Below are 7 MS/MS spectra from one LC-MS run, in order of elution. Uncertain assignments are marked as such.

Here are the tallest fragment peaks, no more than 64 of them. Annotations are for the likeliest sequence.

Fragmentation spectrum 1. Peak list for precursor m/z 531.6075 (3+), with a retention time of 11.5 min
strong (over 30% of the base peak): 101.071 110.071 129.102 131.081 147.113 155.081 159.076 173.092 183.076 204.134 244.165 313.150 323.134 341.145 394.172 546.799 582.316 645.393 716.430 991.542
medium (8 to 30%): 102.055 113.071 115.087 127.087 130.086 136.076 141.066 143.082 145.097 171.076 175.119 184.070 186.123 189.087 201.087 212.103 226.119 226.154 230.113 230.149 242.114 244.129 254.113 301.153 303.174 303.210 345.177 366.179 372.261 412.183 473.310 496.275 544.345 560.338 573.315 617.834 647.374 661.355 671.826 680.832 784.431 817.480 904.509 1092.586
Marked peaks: nothing assigned
Proposed sequence: no reliable match

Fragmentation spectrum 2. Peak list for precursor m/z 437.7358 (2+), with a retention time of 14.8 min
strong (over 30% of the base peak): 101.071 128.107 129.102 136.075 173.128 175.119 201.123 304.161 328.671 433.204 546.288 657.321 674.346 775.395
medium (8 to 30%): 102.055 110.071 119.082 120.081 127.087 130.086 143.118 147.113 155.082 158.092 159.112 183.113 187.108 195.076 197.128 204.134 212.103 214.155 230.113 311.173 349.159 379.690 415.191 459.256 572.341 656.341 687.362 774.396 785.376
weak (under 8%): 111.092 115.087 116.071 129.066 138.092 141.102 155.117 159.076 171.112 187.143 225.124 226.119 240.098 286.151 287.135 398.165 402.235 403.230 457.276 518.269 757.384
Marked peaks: 175.119 y1 +R, 304.161 y2 +E, 433.204 y3 +E, 546.288 y4 +L, 674.346 y5 +Q, 775.395 y6 +T, 201.123 b2 +VT, 158.092 y1-NH3, 286.151 y2-H2O, 287.135 y2-NH3, 415.191 y3-H2O, 656.341 y5-H2O, 657.321 y5-NH3, 328.671 y5-H2O++, 757.384 y6-H2O, 379.690 y6-NH3++, 183.113 b2-H2O, 311.173 b3-H2O, 173.128 a2, 212.103 internal-TQ-H2O, 230.113 internal-TQ, 101.071 imm. Q, 102.055 imm. E
Proposed sequence: VTQLEER (0.98)

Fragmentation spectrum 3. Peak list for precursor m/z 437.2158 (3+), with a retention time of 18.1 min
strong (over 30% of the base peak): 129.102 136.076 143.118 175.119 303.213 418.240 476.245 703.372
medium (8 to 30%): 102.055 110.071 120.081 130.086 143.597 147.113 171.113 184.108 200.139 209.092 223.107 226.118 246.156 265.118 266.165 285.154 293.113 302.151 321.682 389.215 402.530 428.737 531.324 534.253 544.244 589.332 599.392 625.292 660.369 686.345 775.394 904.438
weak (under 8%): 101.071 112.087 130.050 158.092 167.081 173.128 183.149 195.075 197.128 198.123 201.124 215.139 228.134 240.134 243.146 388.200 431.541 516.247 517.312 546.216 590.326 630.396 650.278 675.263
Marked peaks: 147.113 y1 +K, 589.332 y6, 775.394 y8 +GE, 388.200 y8++, 904.438 y9 +E, 302.151 y9+++, 129.102 y1-H2O, 130.086 y1-NH3, 200.139 y2-H2O, 201.124 y2-NH3, 431.541 precursor-NH3+++, 102.055 imm. E, 136.076 imm. Y
Proposed sequence: KYNEGESGINAK (0.55)

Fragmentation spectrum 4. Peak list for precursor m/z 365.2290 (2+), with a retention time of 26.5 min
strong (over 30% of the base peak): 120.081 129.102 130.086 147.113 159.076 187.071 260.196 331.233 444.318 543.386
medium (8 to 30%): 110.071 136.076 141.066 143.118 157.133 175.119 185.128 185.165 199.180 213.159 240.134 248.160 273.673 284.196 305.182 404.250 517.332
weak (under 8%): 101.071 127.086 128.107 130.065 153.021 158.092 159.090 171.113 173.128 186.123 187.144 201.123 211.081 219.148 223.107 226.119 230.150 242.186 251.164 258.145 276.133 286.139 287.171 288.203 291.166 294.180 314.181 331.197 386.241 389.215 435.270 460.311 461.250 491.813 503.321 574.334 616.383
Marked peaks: 147.113 y1 +K, 260.196 y2 +L, 331.233 y3 +A, 444.318 y4 +I, 543.386 y5 +V, 187.071 b2 +DA, 286.139 b3 +V, 129.102 y1-H2O, 130.086 y1-NH3, 242.186 y2-H2O, 159.076 a2, 258.145 a3, 143.118 internal-AV-CO, 157.133 internal-IA-CO, 171.113 internal-AV, 185.128 internal-IA, 185.165 internal-VI-CO, 213.159 internal-VI, 284.196 internal-AVI
Proposed sequence: DAVIALK (0.80)

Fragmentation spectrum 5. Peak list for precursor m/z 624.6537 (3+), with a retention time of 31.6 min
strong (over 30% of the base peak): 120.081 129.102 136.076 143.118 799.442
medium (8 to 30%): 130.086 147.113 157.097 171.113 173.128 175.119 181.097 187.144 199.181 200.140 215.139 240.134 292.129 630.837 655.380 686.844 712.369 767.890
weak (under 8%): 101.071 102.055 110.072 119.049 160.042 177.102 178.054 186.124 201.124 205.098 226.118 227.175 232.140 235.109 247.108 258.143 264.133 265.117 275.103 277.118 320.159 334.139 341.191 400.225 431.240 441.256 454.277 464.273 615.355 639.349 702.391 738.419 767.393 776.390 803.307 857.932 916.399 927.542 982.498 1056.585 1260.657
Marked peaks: nothing assigned
Proposed sequence: none found
Seems to contain ions of: GVYQYGFEKPSAIQQR, charge 3, m/z 624.32; its peaks: 157.097 b2, 175.119 y1, 320.159 b3, 431.240 y3, 615.355 y5, 702.391 y6, 799.442 y7, 927.542 y8, 1056.585 y9

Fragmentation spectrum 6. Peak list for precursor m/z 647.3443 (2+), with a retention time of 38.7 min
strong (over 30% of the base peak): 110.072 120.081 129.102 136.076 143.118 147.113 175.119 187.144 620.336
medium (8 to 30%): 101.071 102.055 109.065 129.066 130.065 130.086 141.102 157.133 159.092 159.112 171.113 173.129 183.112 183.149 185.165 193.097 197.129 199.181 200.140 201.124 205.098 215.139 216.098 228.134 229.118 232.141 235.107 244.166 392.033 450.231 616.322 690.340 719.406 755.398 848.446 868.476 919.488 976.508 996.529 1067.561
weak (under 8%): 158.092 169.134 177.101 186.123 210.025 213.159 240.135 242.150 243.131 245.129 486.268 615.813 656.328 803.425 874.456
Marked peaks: 175.119 y1 +R, 450.231 y4 +STS, 620.336 y6 +GI, 719.406 y7 +V, 848.446 y8 +E, 919.488 y9 +A, 976.508 y10 +G, 205.098 b2 +FG, 158.092 y1-NH3, 177.101 a2, 228.134 internal-GLG, 242.150 internal-LGA, 102.055 imm. E, 120.081 imm. F
Proposed sequence: FGLGAEVGISTSR (0.98)

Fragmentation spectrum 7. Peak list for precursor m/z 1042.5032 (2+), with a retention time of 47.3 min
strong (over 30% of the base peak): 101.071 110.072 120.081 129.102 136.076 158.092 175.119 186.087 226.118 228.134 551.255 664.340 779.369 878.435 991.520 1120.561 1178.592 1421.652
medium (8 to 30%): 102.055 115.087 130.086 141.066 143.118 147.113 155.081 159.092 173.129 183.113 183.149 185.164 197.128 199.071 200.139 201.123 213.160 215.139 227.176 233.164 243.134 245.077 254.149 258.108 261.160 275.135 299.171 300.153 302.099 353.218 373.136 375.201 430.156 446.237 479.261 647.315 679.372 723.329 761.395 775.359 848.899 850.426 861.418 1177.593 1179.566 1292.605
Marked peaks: nothing assigned
Proposed sequence: no peptide assigned

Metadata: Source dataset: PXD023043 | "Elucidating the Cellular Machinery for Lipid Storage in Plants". Derived from Nicotiana benthamiana. Recorded for this sample: material: leaf GFP affinity capture eluate; extract: GFP-Trap pull-down, in-gel trypsin digest. Protein cleavage by trypsin. The instrument in this experiment was Q Exactive.